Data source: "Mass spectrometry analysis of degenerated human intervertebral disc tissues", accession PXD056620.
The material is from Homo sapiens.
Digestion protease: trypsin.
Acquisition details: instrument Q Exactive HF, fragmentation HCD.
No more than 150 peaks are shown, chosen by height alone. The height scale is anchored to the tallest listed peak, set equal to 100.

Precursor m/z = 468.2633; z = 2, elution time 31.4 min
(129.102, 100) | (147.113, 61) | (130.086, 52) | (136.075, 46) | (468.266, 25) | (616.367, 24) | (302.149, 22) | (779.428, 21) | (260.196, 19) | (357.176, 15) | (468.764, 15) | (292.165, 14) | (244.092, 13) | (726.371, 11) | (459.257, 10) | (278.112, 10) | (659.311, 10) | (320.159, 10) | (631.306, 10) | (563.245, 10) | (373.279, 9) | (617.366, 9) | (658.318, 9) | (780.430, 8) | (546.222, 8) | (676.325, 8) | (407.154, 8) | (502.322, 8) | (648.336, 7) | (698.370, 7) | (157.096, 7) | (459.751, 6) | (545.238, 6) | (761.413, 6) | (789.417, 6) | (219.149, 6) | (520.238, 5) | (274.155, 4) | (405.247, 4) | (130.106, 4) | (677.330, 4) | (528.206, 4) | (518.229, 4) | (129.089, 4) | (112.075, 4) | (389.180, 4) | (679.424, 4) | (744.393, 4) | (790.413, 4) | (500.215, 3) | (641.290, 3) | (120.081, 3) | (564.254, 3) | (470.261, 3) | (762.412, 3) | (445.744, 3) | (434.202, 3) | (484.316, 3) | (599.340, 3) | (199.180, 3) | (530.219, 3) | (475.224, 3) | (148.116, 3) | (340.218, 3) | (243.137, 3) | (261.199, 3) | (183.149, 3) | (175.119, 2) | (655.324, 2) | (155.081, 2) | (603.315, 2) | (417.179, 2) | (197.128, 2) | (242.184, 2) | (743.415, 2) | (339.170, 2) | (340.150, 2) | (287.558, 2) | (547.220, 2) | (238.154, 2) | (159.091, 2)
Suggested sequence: [Formyl]-KYNELLK
Reliability: 0.90
Mods: formylation on the N-terminus; Elemental formula: C43H70N10O13; Calculated monoisotopic mass: 934.5124 Da; Error: -0.4 ppm; Intensity explained: 83%; Bonds covered: 6 of 6; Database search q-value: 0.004; Species: Homo sapiens; Order not shown by the fragments: none
Ion assignments:
129.102,a1
130.086,y1-NH3
130.106,a1 13C
136.075,imm Y
147.113,y1
148.116,y1 13C
157.096,b1
242.184,y2-H2O
244.092,int(NE)
260.196,y2
261.199,y2 13C
278.112,int(YN)
292.165,a2
302.149,b2-H2O
320.159,b2
357.176,int(NEL)
373.279,y3
407.154,int(YNE)
417.179,b3-NH3
434.202,b3
459.257,prec-H2O++
459.751,prec-NH3++
468.266,prec++
468.764,prec++ 13C
470.261,int(NELL)
484.316,y4-H2O
502.322,y4
520.238,int(YNEL)
545.238,b4-H2O
546.222,b4-NH3
547.220,b4-NH3 13C
563.245,b4
599.340,y5-NH3
616.367,y5
617.366,y5 13C
648.336,a5
658.318,b5-H2O
659.311,b5-NH3
676.325,b5
677.330,b5 13C
761.413,y6-H2O
762.412,y6-H2O 13C
779.428,y6
780.430,y6 13C
789.417,b6
790.413,b6 13C